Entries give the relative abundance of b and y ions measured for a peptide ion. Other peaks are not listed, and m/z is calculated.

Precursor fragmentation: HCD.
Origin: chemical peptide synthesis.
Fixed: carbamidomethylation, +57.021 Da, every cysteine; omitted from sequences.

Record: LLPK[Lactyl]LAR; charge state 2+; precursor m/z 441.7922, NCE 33
(175.119, 27) = y1
(227.175, 15) = b2
(246.156, 5) = y2
(328.708, 55) = y5++
(359.240, 15) = y3
(385.250, 3) = y6++
(559.356, 18) = y4
(656.409, 100) = y5
(769.493, 3) = y6

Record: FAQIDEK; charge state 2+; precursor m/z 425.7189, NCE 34
(147.113, 74) = y1
(219.113, 42) = b2
(276.155, 100) = y2
(347.171, 12) = b3
(391.182, 83) = y3
(504.266, 66) = y4
(632.325, 37) = y5
(703.362, 80) = y6

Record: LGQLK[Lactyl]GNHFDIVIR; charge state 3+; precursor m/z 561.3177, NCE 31
(171.113, 50) = b2
(175.119, 100) = y1
(288.203, 19) = y2
(299.171, 44) = b3
(387.271, 2) = y3
(412.255, 5) = b4
(450.259, 21) = y7++
(460.751, 6) = b8++
(500.355, 12) = y4
(535.791, 32) = y9++
(615.382, 19) = y5
(635.849, 44) = y10++
(669.393, 3) = b6
(692.391, 29) = y11++
(756.420, 10) = y12++
(762.451, 16) = y6
(784.931, 34) = y13++
(899.510, 7) = y7
(920.495, 7) = b8
(1013.553, 3) = y8
(1070.574, 25) = y9
(1270.690, 4) = y10
(1383.774, 3) = y11

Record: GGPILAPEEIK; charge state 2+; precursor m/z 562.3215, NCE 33
(115.050, 3) = b2
(147.113, 50) = y1
(212.103, 58) = b3
(260.197, 64) = y2
(325.187, 25) = b4
(389.239, 14) = y3
(438.271, 8) = b5
(505.300, 7) = y9++
(509.308, 4) = b6
(518.282, 6) = y4
(615.335, 85) = y5
(686.372, 85) = y6
(799.456, 100) = y7
(912.540, 19) = y8